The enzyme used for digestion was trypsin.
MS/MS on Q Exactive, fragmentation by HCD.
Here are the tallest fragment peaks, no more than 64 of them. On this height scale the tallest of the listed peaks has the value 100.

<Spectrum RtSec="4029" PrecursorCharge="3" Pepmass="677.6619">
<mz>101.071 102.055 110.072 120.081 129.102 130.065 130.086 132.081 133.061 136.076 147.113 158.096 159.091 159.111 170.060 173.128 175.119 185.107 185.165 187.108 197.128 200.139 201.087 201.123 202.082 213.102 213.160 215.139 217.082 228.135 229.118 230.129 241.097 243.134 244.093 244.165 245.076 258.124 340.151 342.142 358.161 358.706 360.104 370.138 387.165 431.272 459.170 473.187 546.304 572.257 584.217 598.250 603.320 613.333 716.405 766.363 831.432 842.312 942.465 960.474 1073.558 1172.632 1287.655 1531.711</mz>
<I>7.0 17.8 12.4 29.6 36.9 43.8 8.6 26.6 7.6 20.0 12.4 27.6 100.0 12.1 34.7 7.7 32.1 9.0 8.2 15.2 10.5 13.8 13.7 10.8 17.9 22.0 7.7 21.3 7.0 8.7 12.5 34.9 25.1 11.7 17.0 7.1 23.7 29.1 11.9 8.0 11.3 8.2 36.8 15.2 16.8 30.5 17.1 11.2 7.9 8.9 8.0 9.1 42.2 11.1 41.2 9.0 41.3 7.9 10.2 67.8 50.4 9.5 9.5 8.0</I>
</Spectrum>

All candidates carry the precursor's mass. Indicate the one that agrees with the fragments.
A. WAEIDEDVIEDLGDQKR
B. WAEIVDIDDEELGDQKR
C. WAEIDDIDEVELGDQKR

WAEIDEDVIEDLGDQKR (A). Looking at matched b and y ions, we get 15 for A, 11 for B and 11 for C.

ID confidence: firm
Ion assignments:
m/z 101.071: imm(Q)
m/z 102.055: imm(E)
m/z 159.091: imm(W)
m/z 175.119: y1
m/z 185.165: internal-VI-CO
m/z 201.087: internal-AE
m/z 201.123: internal-ID-CO
m/z 213.160: internal-VI
m/z 215.139: internal-EI-CO
m/z 217.082: internal-DE-CO
m/z 229.118: internal-ID
m/z 230.129: a2
m/z 243.134: internal-EI
m/z 244.093: internal-DQ
m/z 245.076: internal-DE
m/z 258.124: b2
m/z 340.151: internal-EID-H2O
m/z 358.161: internal-EID
m/z 358.706: y6²⁺
m/z 360.104: internal-DED
m/z 387.165: b3
m/z 431.272: y3
m/z 459.170: internal-DEDV
m/z 473.187: internal-IDED
m/z 546.304: y4
m/z 603.320: y5
m/z 716.405: y6
m/z 766.363: y13²⁺
m/z 831.432: y7
m/z 942.465: y8-H2O
m/z 960.474: y8
m/z 1073.558: y9
m/z 1172.632: y10
m/z 1287.655: y11
m/z 1531.711: y13